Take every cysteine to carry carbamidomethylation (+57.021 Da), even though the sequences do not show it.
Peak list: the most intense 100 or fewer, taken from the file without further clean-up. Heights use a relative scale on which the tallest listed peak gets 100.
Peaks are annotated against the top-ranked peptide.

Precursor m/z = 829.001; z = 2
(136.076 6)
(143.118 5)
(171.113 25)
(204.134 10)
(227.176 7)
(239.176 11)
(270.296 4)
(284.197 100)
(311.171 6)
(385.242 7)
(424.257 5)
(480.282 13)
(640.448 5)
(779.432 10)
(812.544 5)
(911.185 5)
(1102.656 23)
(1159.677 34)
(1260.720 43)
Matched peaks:
* 204.134 = y2
* 480.282 = y4
* 779.432 = y7
* 1102.656 = y10
* 1159.677 = y11
* 1260.720 = y12
* 171.113 = b2
* 284.197 = b3
* 143.118 = a2
* 227.176 = internal LL
* 385.242 = internal LLTG
* 136.076 = Imm-Y
Candidate peptides:
1) GLLLTGPILADIYLGK	99%
Mods: none
Formula: C79H133N17O21
Calculated mass: 1655.9862 Da
Matched intensity: 87%
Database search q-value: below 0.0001
Source protein: ABC phosphate uptake transporter, substrate-binding protein (pstS2, A0A060HLH9)
Residues: 135-150
Protein's organism: Nitrososphaera viennensis
Order taken from the database: G1-L2, P7-L9, A10-I12, Y13-L14, G15-K16

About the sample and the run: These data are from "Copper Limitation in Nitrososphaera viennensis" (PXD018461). Origin (species): Nitrososphaera viennensis EN76. Experimental condition: strain: EN76; material: cells; treatment: copper limitation (TETA chelator); time: 13 days; extract: TRIzol protein extract. Proteolysis: trypsin. MS used: Q Exactive Plus. Note that fragments of known charge are reported as if singly charged.